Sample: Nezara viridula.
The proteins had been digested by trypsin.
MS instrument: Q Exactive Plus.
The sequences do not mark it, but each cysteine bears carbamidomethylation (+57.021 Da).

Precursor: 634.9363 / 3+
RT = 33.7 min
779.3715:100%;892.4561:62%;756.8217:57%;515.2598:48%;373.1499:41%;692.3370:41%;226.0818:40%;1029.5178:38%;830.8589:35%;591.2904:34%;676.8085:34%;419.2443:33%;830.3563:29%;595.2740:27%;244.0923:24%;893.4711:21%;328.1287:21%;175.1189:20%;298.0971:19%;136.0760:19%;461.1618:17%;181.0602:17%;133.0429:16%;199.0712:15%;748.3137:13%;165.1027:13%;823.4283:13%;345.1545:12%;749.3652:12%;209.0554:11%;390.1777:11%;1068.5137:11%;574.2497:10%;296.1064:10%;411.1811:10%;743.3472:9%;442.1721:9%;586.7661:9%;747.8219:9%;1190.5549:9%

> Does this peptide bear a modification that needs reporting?
No, nothing to report.

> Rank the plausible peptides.
ENFCYCHLSTGDMLR
Confidence: secure, 99%

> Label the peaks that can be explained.
175.1189  y1
419.2443  y3
591.2904  y5
692.3370  y6
779.3715  y7
892.4561  y8
1029.5178  y9
515.2598  y9++
595.2740  y10++
676.8085  y11++
756.8217  y12++
830.3563  y13++
244.0923  b2
586.7661  y10-NH3++
747.8219  y12-H2O++
748.3137  y12-NH3++
226.0818  b2-H2O
373.1499  b3-H2O
298.0971  int CH
411.1811  int CHL
461.1618  int YCH
133.0429  immonium C(cam)
136.0760  immonium Y
830.8589  y13++ isotope

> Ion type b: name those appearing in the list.
b2.

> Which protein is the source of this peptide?
Adenylate kinase (Ak2, A0A9P0MT04), residues 43 to 57.